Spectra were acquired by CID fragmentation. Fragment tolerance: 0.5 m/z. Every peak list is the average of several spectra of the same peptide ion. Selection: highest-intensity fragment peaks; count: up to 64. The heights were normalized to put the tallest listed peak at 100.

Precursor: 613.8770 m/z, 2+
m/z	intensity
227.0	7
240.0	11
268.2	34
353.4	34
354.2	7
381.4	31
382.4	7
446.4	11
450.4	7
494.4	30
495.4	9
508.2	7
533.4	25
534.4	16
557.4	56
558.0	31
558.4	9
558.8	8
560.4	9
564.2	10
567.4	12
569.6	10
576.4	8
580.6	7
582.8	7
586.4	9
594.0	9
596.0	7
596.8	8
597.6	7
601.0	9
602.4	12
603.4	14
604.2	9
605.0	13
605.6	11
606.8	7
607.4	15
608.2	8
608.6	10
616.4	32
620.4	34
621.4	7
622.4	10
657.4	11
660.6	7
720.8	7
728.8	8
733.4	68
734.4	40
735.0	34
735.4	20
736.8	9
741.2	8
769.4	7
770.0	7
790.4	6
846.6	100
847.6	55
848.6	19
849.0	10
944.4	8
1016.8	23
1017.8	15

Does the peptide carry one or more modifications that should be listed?
No, none to report.

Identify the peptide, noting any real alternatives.
IPGIIISSTAVR (99%)

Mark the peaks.
446.4 y4; 533.4 y5; 620.4 y6; 733.4 y7; 846.6 y8; 1016.8 y10; 557.4 y11^2; 268.2 b3; 381.4 b4; 494.4 b5; 607.4 b6; 602.4 y6-H2O; 603.4 y6-NH3; 605.0 parent-H2O^2; 382.4 b4+i; 495.4 b5+i; 621.4 y6+i; 734.4 y7+i; 847.6 y8+i; 1017.8 y10+i

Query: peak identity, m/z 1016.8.
At m/z 1016.8 the ion is y10, which denotes the last 10 residues (GIIISSTAVR), charge 1+.